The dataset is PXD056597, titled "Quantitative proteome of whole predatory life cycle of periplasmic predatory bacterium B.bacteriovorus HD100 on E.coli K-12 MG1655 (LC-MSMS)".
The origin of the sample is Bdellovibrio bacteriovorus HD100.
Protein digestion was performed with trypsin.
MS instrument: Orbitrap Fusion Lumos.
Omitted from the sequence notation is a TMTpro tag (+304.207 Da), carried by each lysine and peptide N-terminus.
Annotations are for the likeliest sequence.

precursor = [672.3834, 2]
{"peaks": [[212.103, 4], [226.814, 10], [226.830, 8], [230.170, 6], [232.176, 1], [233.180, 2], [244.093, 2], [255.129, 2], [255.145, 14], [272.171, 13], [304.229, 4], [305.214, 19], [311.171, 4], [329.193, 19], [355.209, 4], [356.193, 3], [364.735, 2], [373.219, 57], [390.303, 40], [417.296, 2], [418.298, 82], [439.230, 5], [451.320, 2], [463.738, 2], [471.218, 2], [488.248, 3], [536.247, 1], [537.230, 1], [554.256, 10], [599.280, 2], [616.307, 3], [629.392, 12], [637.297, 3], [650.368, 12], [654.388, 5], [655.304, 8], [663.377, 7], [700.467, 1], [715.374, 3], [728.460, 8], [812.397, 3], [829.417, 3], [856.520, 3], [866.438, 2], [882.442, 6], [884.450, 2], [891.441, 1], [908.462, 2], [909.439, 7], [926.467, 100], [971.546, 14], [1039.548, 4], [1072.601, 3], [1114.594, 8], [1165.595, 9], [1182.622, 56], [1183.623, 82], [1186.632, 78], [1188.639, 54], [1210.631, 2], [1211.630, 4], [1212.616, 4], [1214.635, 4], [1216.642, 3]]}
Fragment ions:
272.171	y2 +PR
373.219	y3 +T
488.248	y4 +D
616.307	y5 +Q
715.374	y6 +V
829.417	y7 +N
926.467	y8 +P
463.738	y8++
418.298	b1 +I
629.392	b3 +PN
728.460	b4 +V
856.520	b5 +Q
971.546	b6 +D
1072.601	b7 +T
255.145	y2-NH3
355.209	y3-H2O
356.193	y3-NH3
471.218	y4-NH3
599.280	y5-NH3
812.397	y7-NH3
908.462	y8-H2O
909.439	y8-NH3
390.303	a1
700.467	a4
663.377	precursor-H2O++
212.103	internal PN
244.093	internal QD
311.171	internal PNV
439.230	internal PNVQ
554.256	internal PNVQD
655.304	internal PNVQDT
305.214	whole tag
Proposed peptide: IPNVQDTPR (confidence 0.99)
PTMs: only the fixed ones; Molecular formula: C52[13C]7H99N15[15N]2O18; Share of listed intensity explained: 53%; Bonds covered: 7 of 8; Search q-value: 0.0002; Order taken from the database: P8-R9